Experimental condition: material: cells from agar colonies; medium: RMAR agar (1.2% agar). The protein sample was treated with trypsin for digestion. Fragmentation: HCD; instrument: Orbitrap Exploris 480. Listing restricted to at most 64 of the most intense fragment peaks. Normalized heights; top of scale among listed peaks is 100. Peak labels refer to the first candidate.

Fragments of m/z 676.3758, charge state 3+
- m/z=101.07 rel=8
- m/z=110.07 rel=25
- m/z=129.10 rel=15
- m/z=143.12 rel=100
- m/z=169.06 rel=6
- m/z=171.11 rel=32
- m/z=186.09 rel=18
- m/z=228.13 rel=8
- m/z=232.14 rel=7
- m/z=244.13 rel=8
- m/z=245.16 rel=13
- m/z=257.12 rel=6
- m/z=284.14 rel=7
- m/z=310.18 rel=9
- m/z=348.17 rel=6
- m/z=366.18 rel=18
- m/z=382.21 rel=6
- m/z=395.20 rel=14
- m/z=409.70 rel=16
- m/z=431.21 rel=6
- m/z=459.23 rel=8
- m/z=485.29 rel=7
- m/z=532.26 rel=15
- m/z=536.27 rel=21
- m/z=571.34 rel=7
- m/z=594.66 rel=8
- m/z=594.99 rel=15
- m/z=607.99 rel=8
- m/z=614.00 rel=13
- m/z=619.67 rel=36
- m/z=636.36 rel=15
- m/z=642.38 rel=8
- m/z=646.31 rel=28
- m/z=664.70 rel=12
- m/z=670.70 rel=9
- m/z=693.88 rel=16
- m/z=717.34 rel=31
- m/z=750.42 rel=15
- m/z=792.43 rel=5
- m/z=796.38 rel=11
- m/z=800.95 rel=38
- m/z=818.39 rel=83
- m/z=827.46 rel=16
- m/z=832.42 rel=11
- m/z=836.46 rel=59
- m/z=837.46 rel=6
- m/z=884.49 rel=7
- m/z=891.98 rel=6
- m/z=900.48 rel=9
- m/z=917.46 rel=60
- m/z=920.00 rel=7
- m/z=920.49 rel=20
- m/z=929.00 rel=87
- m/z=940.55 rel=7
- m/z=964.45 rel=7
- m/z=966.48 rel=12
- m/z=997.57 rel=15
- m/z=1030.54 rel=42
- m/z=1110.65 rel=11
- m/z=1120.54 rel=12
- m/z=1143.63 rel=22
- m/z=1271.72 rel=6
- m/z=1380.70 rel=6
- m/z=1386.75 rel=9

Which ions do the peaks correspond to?
immonium Q (101.07), immonium H (110.07), a2 (143.12), b2 (171.11), int GQ (186.09), b3 (228.13), y2 (232.14), int DK (244.13), int GQA (257.12), y3 (395.20), y7++ (409.70), y8++ (459.23), y4 (532.26), y17+++ (619.67), y11++ (636.36), y5 (646.31), parent-NH3+++ (670.70), y12++ (693.88), y6 (717.34), y13++ (750.42), y14-NH3++ (792.43), y14++ (800.95), y7 (818.39), y15-H2O++ (827.46), y15++ (836.46), b9 (884.49), y16-NH3++ (891.98), y8 (917.46), y17-H2O++ (920.00), y17-NH3++ (920.49), y17++ (929.00), b10 (997.57), y9 (1030.54), b11 (1110.65), y10 (1143.63), y11 (1271.72), y12 (1386.75)

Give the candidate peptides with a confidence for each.
- GIGQATIDKLLVTANHYGR - 99%
Likely also present: DIHPWFIGVQYHPEYK [z=3] - y2 (310.18), b3 (366.18), y4 (536.27), b6 (796.38), y7 (964.45), b8 (966.48), y9 (1120.54), y11 (1380.70)